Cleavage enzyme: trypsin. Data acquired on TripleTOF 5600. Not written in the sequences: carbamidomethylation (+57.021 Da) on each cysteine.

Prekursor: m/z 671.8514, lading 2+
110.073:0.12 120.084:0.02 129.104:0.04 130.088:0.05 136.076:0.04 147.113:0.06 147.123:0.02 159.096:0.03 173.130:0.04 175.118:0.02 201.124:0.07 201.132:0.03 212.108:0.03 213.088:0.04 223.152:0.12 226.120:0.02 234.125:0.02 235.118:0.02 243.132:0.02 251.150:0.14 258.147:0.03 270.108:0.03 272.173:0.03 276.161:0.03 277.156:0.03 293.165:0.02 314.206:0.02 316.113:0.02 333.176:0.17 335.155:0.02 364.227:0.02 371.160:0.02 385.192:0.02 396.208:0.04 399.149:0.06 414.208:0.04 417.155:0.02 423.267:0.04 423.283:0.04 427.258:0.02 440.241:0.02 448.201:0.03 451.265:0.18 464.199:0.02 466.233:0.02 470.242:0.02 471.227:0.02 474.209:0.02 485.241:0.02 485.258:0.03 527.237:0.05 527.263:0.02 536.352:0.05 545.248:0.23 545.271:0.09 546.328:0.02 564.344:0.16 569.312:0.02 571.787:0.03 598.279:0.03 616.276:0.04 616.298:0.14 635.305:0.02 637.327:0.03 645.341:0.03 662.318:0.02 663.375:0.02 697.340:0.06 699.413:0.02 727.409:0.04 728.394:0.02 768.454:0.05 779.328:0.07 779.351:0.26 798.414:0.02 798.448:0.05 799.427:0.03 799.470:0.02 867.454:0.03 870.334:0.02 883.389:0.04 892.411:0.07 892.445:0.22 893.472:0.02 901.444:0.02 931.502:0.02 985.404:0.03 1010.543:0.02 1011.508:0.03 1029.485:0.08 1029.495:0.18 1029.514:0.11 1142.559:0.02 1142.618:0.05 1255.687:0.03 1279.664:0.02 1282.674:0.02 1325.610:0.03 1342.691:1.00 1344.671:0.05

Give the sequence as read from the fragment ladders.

Precursor record: m/z 671.8514 | charge 2+ | neutral mass 1341.688 Da.

y series (read from the C-terminus; start 19.018, water plus a proton):
y1 147.113: +128.095 = K
y2 276.161: +129.048 = E
y3 333.176: +57.015 = G
y4 448.201: +115.025 = D
y5 545.248: +97.047 = P
y6 616.298: +71.050 = A
y7 779.351: +163.053 = Y
y8 892.445: +113.094 = L/I
y9 1029.495: +137.050 = H
Last y ion to whole peptide (MH+): 313.20 = an unassigned stretch

Start at 1.007 (a proton) and follow the b series from the N-terminus:
b2 201.124: +200.117 = a gap, perhaps L/I + S, or T + V
b3 314.206: +113.082 = L/I
b4 451.265: +137.059 = H
b5 564.344: +113.079 = L/I
b6 727.409: +163.065 = Y
b7 798.448: +71.039 = A
b9 1010.543: +212.095 = a gap, perhaps D + P
The gap from the last b ion to the whole peptide (MH+, less water) is 314.14, which corresponds to a gap, perhaps Q + W

That gives <200.117>LHLYAPDGEK; these steps do not settle the rest. Any L could be I.

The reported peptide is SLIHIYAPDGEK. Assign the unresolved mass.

SL accounts for the 200.117 gap (calc. 200.116).
The whole peptide comes to 1341.693 Da, against 1341.688 measured.

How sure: confident, 99%
Interpreted peaks: 110.073 is Imm-H; 130.088 is y1-NH3; 136.076 is Imm-Y; 147.113 is y1; 173.130 is a2; 201.124 is b2; 258.147 is y2-H2O; 270.108 is int PDG; 276.161 is y2; 314.206 is b3; 333.176 is y3; 399.149 is int PDGE; 448.201 is y4; 451.265 is b4; 527.237 is y5-H2O; 536.352 is a5; 545.248 is y5; 564.344 is b5; 571.787 is y10^2; 598.279 is y6-H2O; 616.298 is y6; 699.413 is a6; 727.409 is b6; 779.351 is y7; 798.448 is b7; 892.445 is y8; 1010.543 is b9; 1011.508 is y9-H2O; 1029.495 is y9; 1255.687 is y11; 1342.691 is parent